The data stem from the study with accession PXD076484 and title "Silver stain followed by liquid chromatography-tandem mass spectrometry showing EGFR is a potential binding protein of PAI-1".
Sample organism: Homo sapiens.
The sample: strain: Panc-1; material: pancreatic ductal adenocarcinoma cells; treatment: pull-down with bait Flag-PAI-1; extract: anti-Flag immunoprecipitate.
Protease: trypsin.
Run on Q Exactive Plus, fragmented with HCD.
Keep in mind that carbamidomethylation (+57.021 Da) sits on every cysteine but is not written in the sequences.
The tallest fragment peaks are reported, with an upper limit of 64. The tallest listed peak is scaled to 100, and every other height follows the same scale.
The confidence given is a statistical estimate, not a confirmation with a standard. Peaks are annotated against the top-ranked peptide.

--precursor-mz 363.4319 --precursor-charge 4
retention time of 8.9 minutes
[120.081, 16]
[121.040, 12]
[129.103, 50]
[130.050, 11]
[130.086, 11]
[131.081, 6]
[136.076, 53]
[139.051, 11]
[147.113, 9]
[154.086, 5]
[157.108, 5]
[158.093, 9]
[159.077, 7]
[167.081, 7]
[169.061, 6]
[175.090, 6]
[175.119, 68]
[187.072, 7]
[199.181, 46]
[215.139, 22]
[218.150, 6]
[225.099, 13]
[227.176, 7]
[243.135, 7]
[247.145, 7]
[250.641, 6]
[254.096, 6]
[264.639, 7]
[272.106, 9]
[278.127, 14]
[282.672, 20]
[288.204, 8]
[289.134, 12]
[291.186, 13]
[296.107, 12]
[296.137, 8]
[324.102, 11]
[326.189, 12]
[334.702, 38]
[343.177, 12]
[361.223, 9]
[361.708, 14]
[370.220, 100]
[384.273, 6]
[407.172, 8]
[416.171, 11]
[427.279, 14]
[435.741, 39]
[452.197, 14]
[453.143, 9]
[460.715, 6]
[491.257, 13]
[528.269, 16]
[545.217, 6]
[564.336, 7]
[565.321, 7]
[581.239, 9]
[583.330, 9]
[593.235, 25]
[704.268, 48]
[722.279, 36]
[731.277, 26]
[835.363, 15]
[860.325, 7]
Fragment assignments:
* 131.08 = AS-28 internal
* 136.08 = immonium Y
* 157.11 = y1-18
* 158.09 = y1-17
* 159.08 = AS internal
* 175.12 = y1
* 225.10 = SH internal
* 272.11 = b2-17
* 278.13 = ASH-18 internal
* 282.67 = y4-17^2
* 289.13 = b2
* 291.19 = y4^2
* 296.11 = CY-28 internal
* 296.14 = ASH internal
* 324.10 = CY internal
* 326.19 = y5-17^2
* 334.70 = y5^2
* 361.71 = y6-17^2
* 370.22 = y6^2
* 427.28 = y3-17
* 435.74 = y7^2
* 452.20 = b3
* 453.14 = CYE internal
* 491.26 = y8-18^2
* 564.34 = y4-17
* 581.24 = b4
Peptide candidates:
  KCYEMASHLRR | almost certain, 99%
PTMs: only the fixed ones
Precursor mass error: +1.1 ppm
Bonds covered: 7 of 10
From protein: Profilin-1 (PFN1, P07737)
Protein positions: 127-137
Neutral mass: 1449.698 Da
Order not shown by the fragments: K1-C2, H8-R10